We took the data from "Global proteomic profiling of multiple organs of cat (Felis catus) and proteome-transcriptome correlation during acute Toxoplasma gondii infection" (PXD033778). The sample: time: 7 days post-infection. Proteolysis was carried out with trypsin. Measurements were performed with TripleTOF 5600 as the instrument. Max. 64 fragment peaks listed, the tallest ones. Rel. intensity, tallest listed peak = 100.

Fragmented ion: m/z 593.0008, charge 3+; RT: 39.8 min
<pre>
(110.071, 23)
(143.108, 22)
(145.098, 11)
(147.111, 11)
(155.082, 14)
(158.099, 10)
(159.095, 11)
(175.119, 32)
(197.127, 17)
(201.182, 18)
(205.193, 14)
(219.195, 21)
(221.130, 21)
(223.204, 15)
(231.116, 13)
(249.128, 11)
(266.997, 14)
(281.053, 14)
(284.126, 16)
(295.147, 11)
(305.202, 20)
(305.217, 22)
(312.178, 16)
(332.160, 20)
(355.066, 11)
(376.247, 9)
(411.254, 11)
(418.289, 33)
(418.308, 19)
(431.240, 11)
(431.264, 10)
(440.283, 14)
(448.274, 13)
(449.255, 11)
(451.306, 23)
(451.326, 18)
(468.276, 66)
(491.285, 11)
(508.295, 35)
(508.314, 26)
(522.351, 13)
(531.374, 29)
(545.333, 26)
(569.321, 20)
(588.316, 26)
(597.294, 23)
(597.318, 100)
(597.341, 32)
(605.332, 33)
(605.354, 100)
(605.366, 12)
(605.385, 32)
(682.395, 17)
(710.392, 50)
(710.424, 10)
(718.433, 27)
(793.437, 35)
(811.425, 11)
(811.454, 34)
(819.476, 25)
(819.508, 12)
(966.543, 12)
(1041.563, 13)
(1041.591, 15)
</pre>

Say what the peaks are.
175.12 -> y(1) +R | 312.18 -> y(2) +H | 411.25 -> y(3) +V | 508.30 -> y(4) +P | 605.35 -> y(5) +P | 718.43 -> y(6) +L | 819.48 -> y(7) +T | 966.54 -> y(8) +F | 468.28 -> b(1) +[+304.2054]-Y | 597.32 -> b(2) +E | 710.39 -> b(3) +I | 811.45 -> b(4) +T | 295.15 -> y(2)-NH3 | 588.32 -> y(5)-NH3 | 793.44 -> b(4)-H2O | 1041.56 -> b(6)-H2O | 440.28 -> a(1) | 569.32 -> a(2) | 682.40 -> a(3) | 197.13 -> internal-PV | 431.24 -> internal-PPVH | 110.07 -> imm H

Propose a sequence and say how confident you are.
[+304.2054]-YEITFTLPPVHR, firm, 99%

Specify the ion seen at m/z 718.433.
At m/z 718.433: y(6), corresponding to the last 6 residues (LPPVHR), charge 1+.